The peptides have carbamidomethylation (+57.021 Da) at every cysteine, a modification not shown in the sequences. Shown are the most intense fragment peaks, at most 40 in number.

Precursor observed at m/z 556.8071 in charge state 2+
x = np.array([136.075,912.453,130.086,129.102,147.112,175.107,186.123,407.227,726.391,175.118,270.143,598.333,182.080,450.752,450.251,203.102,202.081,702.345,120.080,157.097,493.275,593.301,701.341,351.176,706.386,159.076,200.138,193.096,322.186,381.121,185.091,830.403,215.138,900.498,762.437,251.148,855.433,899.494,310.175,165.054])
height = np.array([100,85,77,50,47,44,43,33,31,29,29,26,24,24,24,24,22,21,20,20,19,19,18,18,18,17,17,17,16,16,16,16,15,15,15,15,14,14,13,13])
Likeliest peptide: NVHLELPYK
Match probability: 0.99
Mods: none; Chemical formula: C52H81N13O14
What each peak is: [(136.075, "imm. Y"), (130.086, "y1-NH3"), (129.102, "y1-H2O"), (147.112, "y1"), (186.123, "a2"), (407.227, "y3"), (450.752, "y7++ iso1"), (450.251, "y7++"), (493.275, "internal HLEL"), (593.301, "b5"), (351.176, "b3"), (706.386, "b6"), (900.498, "y7 iso1"), (762.437, "y6"), (899.494, "y7"), (310.175, "y2")]

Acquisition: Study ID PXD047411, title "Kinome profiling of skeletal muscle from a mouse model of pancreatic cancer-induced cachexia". The sample was sourced from Mus musculus. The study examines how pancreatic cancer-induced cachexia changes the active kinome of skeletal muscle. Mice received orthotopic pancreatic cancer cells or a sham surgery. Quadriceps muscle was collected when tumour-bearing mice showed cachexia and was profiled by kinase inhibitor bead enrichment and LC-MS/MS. Experimental condition: strain: C57BL/6J; material: quadriceps muscle; extract: multiplexed kinase inhibitor bead enrichment. Proteolytic enzyme: trypsin. The spectra come from Q Exactive HF, and fragmentation was by HCD.